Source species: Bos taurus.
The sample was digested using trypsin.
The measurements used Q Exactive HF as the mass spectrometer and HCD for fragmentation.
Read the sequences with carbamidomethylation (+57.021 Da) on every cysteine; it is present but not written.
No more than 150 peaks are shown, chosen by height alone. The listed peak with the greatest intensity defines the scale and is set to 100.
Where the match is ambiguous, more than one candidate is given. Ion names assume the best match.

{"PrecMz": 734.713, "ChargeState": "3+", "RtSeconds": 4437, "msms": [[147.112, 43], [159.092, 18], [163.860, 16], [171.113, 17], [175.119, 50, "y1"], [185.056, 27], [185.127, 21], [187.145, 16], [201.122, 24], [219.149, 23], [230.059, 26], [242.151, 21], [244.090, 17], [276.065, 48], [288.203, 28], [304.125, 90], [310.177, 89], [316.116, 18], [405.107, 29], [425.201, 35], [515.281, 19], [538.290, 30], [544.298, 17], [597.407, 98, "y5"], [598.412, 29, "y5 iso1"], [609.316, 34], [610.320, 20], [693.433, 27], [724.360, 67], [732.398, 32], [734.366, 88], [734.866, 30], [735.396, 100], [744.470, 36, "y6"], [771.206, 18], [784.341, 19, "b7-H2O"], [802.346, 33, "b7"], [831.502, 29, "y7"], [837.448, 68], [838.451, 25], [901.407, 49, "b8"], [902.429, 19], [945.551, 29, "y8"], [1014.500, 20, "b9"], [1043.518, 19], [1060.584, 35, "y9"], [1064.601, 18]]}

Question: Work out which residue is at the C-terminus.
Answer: It is arginine (R).

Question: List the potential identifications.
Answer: TNHQGTYVLQDNSFPLLVR
Est. probability: 0.99

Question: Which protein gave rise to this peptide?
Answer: Trafficking protein particle complex subunit 6A (TRAPPC6A, Q3T086), residues 87 to 105.

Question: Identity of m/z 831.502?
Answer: m/z 831.502 is identified as y7, representing the last 7 residues (SFPLLVR), charge 1+.

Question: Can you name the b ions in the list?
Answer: b7, b8 and b9.

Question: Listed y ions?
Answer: y1, y5, y6, y7, y8 and y9.